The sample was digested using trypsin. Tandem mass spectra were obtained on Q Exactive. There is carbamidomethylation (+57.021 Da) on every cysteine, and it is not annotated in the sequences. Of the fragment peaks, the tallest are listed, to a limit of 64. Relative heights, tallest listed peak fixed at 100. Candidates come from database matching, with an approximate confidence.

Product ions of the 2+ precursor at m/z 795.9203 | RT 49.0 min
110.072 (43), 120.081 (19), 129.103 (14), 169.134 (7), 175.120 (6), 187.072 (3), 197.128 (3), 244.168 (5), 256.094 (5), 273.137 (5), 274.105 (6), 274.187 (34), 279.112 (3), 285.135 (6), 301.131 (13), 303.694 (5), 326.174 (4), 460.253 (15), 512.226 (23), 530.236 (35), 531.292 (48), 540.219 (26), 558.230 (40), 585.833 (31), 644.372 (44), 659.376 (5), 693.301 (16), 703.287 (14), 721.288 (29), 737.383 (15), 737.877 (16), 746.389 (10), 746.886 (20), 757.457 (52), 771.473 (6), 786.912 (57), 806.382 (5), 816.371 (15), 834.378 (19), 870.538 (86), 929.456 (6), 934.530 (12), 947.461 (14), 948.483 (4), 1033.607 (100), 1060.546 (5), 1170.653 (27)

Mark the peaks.
mz,ion
1033.61,y9
870.54,y8
786.91,precursor-H2O++
757.46,y7
531.29,y5
644.37,y6
110.07,imm(H)
558.23,b5
530.24,a5
274.19,y2
585.83,y10++
721.29,b6
1170.65,y10
540.22,b5-H2O
120.08,imm(F)
834.38,b7
693.30,a6
737.38,b13++
460.25,y4
816.37,b7-H2O
703.29,b6-H2O
947.46,b8
301.13,HY internal
929.46,b8-H2O
274.11,b3
285.14,FH internal
1060.55,b9
659.38,y11++
256.09,b3-H2O
806.38,a7
273.14,HY-CO internal
187.07,b2

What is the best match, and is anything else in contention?
EGSFHYLLIAADRV - confident, 99%